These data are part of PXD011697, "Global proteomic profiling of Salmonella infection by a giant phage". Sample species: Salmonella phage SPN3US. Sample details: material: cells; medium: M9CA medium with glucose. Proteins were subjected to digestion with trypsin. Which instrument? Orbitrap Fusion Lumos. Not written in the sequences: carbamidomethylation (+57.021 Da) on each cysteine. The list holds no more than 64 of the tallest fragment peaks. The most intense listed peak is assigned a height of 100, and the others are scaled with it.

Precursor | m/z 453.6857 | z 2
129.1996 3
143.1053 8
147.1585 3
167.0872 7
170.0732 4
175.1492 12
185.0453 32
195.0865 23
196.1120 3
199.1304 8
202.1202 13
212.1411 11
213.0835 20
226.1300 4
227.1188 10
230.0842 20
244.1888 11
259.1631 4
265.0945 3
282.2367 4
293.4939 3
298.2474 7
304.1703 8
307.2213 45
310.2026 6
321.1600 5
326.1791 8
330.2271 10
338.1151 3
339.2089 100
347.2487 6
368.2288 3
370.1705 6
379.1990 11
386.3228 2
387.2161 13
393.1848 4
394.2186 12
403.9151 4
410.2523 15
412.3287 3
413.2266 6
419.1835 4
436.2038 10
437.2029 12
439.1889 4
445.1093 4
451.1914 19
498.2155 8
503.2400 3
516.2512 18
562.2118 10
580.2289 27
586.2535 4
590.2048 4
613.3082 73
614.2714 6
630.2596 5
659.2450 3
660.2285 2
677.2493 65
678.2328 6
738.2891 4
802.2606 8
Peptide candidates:
1. DNPEM[Oxidation]ER [90%]
Molecular formula: C34H55N11O16S
Precursor error: +2.2 ppm
Cleavages seen: 4 of 6
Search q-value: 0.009
Neutral mass: 905.357 Da
Assignments: b2 at 230.0842; y2 at 304.1703; y3 at 451.1914; y4-H2O at 562.2118; y4 at 580.2289